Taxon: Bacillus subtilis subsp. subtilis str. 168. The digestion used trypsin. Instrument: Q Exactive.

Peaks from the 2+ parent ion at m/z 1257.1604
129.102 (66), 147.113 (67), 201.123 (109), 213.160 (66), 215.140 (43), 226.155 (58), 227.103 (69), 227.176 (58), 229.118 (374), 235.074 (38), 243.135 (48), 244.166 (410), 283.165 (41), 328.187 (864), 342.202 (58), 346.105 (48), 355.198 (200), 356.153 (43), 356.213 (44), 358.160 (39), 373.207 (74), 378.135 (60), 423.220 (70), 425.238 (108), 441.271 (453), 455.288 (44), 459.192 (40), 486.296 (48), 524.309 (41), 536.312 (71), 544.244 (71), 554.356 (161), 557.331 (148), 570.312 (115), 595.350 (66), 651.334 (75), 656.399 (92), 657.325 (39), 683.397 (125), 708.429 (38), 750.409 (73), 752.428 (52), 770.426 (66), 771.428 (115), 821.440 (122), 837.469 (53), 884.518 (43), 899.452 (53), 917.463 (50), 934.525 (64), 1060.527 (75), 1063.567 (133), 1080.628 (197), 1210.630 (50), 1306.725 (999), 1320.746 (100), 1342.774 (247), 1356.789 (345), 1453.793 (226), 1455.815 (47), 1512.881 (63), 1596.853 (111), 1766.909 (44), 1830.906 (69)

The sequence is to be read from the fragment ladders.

The neutral mass calculated from the precursor m/z 1257.1604 and charge 2+ is 2512.306 Da.

y-ion series, C-terminus onward, starting at 19.018 (water plus a proton):
y1 147.113: +128.095 = K
y2 244.166: +97.053 = P
y3 373.207: +129.041 = E
y4 486.296: +113.089 = L/I
y5 557.331: +71.035 = A
y6 656.399: +99.068 = V
y7 771.428: +115.029 = D
y8 884.518: +113.090 = L/I
y10 1080.628: +196.110 = possibly P + V (order not shown)
y12 1306.725: +226.097 = possibly E + P (order not shown)
y13 1453.793: +147.068 = F
y14 1596.853: +143.060 = E(+14.02)
y16 1830.906: +234.053 = possibly C + M, or M(+15.99) + S (order not shown)
From: last y ion; to: whole peptide (MH+); difference: 682.41 = a stretch of undetermined residues

b ladder as read from the N-terminus, with a proton (1.007) as the base:
b2 229.118: +228.111 = possibly D + L/I, or E + V, or M + P (order not shown)
b3 328.187: +99.069 = V
b4 441.271: +113.084 = L/I
b5 554.356: +113.085 = L/I
b6 683.397: +129.041 = E
b7 770.426: +87.029 = S
b8 917.463: +147.037 = M(+15.99)
b9 1060.527: +143.064 = E(+14.02)

Combined: [228.111 Da]VLLESM(ox)E(me)F[226.097 Da][196.110 Da]LDVALEPK. These steps give only the mass of each gap. L stands for leucine or isoleucine, which have the same mass.

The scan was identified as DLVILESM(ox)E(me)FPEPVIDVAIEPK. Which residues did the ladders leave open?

DL accounts for the 228.111 gap (calc. 228.111).
PE accounts for the 226.097 gap (calc. 226.095).
PV accounts for the 196.110 gap (calc. 196.121).
Peptide mass: 2512.302 Da (calculated).

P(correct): 90%
Marked peaks:
147.113 y1 +K
244.166 y2 +P
373.207 y3 +E
486.296 y4 +I
557.331 y5 +A
656.399 y6 +V
771.428 y7 +D
884.518 y8 +I
1080.628 y10 +PV
1306.725 y12 +PE
1453.793 y13 +F
1596.853 y14 +E(me)
1830.906 y16 +SM(ox)
229.118 b2 +DL
328.187 b3 +V
441.271 b4 +I
554.356 b5 +L
683.397 b6 +E
770.426 b7 +S
917.463 b8 +M(ox)
1060.527 b9 +E(me)
129.102 y1-H2O
226.155 y2-H2O
355.198 y3-H2O
752.428 b7-H2O
899.452 b8-H2O
201.123 a2
213.160 LV internal
215.140 LE-CO internal
227.103 PE internal
227.176 IL internal
235.074 SM(ox) internal
243.135 LE internal
378.135 SM(ox)E(me) internal
425.238 PVID internal
455.288 VILE internal
524.309 PVIDV internal
536.312 PEPVI internal
595.350 PVIDVA internal
651.334 PEPVID internal